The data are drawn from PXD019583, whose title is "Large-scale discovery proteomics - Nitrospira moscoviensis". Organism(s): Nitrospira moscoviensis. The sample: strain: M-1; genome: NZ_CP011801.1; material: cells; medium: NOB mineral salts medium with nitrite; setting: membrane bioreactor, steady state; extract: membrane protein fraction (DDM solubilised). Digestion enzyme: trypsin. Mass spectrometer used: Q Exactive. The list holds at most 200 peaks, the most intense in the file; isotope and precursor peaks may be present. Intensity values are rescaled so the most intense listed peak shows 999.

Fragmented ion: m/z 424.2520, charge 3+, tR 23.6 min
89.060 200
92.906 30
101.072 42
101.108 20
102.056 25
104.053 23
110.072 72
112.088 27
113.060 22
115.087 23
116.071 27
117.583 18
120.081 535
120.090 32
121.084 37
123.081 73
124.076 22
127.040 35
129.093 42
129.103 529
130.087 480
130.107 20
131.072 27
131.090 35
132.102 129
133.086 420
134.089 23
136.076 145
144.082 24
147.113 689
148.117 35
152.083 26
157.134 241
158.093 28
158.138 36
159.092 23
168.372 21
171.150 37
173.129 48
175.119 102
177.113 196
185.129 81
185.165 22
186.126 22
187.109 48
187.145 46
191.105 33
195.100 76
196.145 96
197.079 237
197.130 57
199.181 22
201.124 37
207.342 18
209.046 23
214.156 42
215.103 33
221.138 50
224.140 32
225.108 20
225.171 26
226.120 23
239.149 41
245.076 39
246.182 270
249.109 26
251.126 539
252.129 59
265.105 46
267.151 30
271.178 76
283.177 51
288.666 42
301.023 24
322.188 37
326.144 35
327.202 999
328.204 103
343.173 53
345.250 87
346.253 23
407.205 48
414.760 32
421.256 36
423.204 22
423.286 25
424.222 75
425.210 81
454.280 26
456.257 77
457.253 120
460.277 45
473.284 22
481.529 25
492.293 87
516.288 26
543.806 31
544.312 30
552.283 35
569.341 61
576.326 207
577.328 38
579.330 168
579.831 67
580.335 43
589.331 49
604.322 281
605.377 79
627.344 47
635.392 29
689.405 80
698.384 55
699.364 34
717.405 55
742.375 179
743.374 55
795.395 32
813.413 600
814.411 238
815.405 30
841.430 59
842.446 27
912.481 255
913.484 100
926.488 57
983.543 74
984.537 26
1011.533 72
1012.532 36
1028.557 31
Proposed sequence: LADRLLEDVVK
Confidence: near certain, 99%
PTMs: none
Formula: C56H99N15O18
Matched intensity: 26%
From protein: Uncharacterized protein (NITMOv2_1955, A0A0K2GCQ1)
Protein positions: 64-74
Organism: Nitrospira moscoviensis
Neutral mass: 1269.734 Da
Order taken from the database: D3-R4, L6-E7
Annotation:
y1 +K 147.113
y2 +V 246.182
y3 +V 345.250
y3++ 173.129
y4 +D 460.277
y10++ 579.330
b2 +LA 185.129
b4 +DR 456.257
b5 +L 569.341
b8 +LED 926.488
y1-H2O 129.103
y1-NH3 130.087
a2 157.134
ADR internal 343.173
immonium K 101.108
immonium E 102.056
immonium R-NH3 112.088
y1-H2O M+1 130.107
y1-NH3 M+1 131.090
y1 M+1 148.117
a2 M+1 158.138
y3 M+1 346.253
y10++ M+1 579.831
y10++ M+2 580.335